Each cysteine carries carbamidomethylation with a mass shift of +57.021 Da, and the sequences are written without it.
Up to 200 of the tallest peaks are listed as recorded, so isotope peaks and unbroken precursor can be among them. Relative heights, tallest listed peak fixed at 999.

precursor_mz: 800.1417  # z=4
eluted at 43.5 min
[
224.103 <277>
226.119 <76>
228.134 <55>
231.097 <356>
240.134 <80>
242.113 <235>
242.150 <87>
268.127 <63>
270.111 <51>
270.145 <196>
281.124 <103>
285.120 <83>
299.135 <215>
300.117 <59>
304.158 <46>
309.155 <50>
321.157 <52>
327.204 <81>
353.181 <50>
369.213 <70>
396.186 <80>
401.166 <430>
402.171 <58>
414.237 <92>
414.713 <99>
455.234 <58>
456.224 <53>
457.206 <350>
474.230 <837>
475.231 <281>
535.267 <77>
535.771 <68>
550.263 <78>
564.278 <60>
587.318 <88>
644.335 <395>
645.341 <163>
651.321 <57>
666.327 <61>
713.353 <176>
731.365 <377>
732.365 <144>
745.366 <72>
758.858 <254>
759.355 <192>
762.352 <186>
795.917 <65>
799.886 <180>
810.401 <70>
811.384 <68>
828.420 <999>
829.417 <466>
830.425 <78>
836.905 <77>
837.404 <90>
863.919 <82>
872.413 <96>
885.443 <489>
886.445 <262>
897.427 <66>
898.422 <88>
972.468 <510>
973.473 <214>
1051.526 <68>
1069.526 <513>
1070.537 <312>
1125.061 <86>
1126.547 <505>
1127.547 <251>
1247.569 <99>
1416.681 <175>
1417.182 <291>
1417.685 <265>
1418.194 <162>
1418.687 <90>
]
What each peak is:
224.10 b3-H2O
226.12 int AGP
228.13 int VGA
242.11 b3
270.15 int P[Oxidation]GV
281.12 b4-H2O
299.14 b4
300.12 int GEP[Oxidation]
304.16 y2
309.16 int GPPG
327.20 int VVGA
369.21 int P[Oxidation]GVV
396.19 b5
414.71 y8++
456.22 y4-H2O
457.21 y4-NH3
474.23 y4
475.23 y4 isotope
535.27 y11++
535.77 y11++ isotope
550.26 b7
587.32 y5
644.34 y6
645.34 y6 isotope
713.35 y7-H2O
731.37 y7
732.37 y7 isotope
758.86 b17++
759.36 b17++ isotope
762.35 b9
810.40 y8-H2O
811.38 y8-NH3
828.42 y8
829.42 y8 isotope
830.43 y8 2nd isotope
836.91 b19++
837.40 b19++ isotope
863.92 b20-NH3++
872.41 b20++
885.44 y9
886.45 y9 isotope
972.47 y10
973.47 y10 isotope
1051.53 y11-H2O
1069.53 y11
1070.54 y11 isotope
1126.55 y12
1127.55 y12 isotope
1247.57 b14
Proposed sequence: GPSGPPGPDGNKGEP[Oxidation]GVVGAVGTAGPSGPSGLP[Oxidation]GER, leaning

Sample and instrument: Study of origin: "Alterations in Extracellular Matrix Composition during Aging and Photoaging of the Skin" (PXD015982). Sample species: Homo sapiens. Peptides were produced with trypsin as the protease. Measurements were performed with LTQ Orbitrap Velos as the instrument.